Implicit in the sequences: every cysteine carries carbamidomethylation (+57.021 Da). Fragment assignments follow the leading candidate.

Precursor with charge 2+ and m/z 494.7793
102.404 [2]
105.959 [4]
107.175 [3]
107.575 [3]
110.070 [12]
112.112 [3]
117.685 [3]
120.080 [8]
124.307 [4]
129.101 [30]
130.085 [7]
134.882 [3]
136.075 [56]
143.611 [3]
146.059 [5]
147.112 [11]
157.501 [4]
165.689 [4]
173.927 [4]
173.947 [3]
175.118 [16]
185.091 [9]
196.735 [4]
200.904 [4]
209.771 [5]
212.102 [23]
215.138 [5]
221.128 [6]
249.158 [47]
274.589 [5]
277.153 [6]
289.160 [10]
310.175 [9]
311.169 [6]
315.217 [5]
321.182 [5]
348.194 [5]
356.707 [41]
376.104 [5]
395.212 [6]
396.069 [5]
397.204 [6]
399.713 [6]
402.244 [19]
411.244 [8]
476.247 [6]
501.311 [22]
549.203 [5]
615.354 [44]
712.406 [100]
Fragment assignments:
- 712.406: y6+
- 136.075: immonium Y
- 249.158: a2+
- 615.354: y5+
- 356.707: y6++
- 212.102: internal PN
- 501.311: y4+
- 402.244: y3+
- 175.118: y1+
- 289.160: y2+
- 277.153: b2+
- 311.169: internal PNV
- 348.194: y6-NH3++
Top candidate: IYPNVINR (99%)
PTMs: none; Calculated mass: 987.5502 Da; Intensity explained: 64%; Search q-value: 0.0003; Protein's organism: Flavobacterium johnsoniae; Neutral mass: 987.544 Da; Residues the ladder does not order: I1-Y2

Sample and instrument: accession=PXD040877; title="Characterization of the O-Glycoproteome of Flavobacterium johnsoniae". The sample was taken from Flavobacterium johnsoniae UW101. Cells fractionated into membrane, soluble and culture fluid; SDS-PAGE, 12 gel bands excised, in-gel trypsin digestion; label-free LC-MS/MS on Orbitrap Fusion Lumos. The sample: strain: UW101; material: soluble fraction; extract: SDS-PAGE gel bands, trypsin digest. Digestion of the proteins employed trypsin. Run on Orbitrap Fusion Lumos.